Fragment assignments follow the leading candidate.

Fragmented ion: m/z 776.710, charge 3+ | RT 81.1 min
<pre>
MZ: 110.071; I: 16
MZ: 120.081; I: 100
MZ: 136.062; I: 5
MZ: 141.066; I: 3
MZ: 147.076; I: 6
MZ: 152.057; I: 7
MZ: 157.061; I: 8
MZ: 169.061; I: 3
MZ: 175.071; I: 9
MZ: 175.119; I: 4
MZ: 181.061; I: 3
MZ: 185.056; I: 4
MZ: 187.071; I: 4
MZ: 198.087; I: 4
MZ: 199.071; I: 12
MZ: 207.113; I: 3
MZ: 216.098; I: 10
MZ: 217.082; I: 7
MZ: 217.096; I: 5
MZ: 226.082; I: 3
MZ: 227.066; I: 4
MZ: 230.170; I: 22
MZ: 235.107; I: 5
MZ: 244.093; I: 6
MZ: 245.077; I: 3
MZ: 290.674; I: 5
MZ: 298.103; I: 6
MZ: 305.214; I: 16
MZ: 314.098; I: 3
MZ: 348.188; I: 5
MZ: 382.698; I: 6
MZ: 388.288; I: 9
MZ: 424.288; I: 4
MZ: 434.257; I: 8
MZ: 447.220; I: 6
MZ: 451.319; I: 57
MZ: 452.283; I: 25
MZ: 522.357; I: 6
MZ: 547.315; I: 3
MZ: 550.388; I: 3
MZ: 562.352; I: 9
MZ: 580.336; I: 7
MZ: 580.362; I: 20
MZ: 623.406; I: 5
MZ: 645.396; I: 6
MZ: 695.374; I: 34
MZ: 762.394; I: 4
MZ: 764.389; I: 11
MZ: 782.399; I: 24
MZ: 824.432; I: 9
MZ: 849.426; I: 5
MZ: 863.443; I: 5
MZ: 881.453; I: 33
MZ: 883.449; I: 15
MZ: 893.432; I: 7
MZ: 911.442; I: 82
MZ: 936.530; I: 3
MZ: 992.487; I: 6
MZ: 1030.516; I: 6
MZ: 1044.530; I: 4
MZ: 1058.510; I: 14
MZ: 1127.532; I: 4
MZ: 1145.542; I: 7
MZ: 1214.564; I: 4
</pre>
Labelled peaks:
- y1, 451.319
- y2, 580.362
- y4, 824.432
- y5, 881.453
- b1, 452.283
- b2, 580.336
- b3, 695.374
- b4, 782.399
- b5, 911.442
- b6, 1058.510
- b7, 1145.542
- y2-H2O, 562.352
- y5-H2O, 863.443
- y6-NH3, 992.487
- b4-H2O, 764.389
- b5-H2O, 893.432
- b7-H2O, 1127.532
- b8-H2O, 1214.564
- a1, 424.288
- a5, 883.449
- a6, 1030.516
- internal SS-CO, 147.076
- internal SS-H2O, 157.061
- internal GE-H2O, 169.061
- internal SS, 175.071
- internal GE, 187.071
- internal SQ-H2O, 198.087
- internal SE-H2O, 199.071
- internal FS-CO, 207.113
- internal SQ, 216.098
- internal SE, 217.082
- internal FS-H2O, 217.096
- internal ED-H2O, 227.066
- internal FS, 235.107
- internal QD, 244.093
- internal ED, 245.077
- immonium F, 120.081
- tag ion, 305.214
ID: [TMTpro]-FQDSEFSSSQGEDEK[TMTpro]
Posterior probability: 0.99
Mods: a TMTpro tag on the N-terminus and a TMTpro tag on K15
Elemental formula: C87[13C]14H152N20[15N]4O38
Theoretical neutral mass: 2327.1050 Da
Bonds covered: 11 of 14
Taxon: Homo sapiens
Observed mass: 2327.108 Da
Order not fixed by the main ion series: S8-Q10, E12-D13

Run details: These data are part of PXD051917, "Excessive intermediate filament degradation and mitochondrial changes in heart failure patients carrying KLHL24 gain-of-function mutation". Material from Homo sapiens was analysed. The protease used was trypsin. The instrument in this experiment was Orbitrap Exploris 480; ions were fragmented by HCD.